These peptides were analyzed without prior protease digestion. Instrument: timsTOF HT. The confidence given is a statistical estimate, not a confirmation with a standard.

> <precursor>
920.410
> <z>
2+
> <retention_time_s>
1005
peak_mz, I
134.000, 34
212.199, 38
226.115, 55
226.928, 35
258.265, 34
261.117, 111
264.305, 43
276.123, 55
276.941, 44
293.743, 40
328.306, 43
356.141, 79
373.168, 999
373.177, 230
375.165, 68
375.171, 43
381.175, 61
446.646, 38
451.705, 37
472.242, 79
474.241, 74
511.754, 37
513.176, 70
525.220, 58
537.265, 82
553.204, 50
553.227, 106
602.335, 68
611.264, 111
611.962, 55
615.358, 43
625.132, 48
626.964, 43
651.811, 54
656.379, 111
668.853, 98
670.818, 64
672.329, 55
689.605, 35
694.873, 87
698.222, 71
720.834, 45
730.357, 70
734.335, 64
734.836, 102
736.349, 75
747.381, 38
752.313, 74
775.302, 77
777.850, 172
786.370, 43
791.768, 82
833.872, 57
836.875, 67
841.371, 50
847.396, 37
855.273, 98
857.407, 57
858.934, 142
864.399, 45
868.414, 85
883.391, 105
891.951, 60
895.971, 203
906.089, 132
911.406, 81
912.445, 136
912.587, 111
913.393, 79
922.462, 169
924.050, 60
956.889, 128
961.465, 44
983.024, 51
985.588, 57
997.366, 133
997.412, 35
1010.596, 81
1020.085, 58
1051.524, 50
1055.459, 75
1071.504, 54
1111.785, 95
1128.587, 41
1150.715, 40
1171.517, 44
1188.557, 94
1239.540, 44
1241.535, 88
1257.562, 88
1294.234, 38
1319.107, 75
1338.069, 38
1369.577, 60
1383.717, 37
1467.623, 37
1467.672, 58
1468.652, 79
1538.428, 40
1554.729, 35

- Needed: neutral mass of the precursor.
  Neutral mass = 2 × (m/z − 1.00728) = 1838.805 Da.

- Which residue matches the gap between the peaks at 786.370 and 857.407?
  Delta = 71.037; match: alanine (A) (residue mass 71.037).

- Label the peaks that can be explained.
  {"276.123": "y2", "373.168": "y3", "472.242": "y4", "672.329": "y6", "786.370": "y7", "857.407": "y8", "833.872": "y16^2", "513.176": "b4", "841.371": "b7", "1239.540": "b12", "1467.672": "b14", "734.335": "b14^2", "356.141": "y3-NH3", "611.264": "b12-H2O^2", "911.406": "prec-H2O^2", "734.836": "b14^2+i"}

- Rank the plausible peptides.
  (+42.01)-MDHSAEKAAANAEVPQE
Reliability: 99%

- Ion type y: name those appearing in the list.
  y2, y3, y4, y6, y7, y8 and y16.

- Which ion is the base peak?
  The ion y3 gives the peak at m/z 373.168; it corresponds to the last 3 residues (PQE), charge 1+.

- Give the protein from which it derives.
  Organic solute transporter subunit beta (Slc51b, Q80WK2), residues 1 to 17.

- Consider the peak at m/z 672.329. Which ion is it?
  mz=672.329; ion=y6; description=the last 6 residues (AEVPQE), charge 1+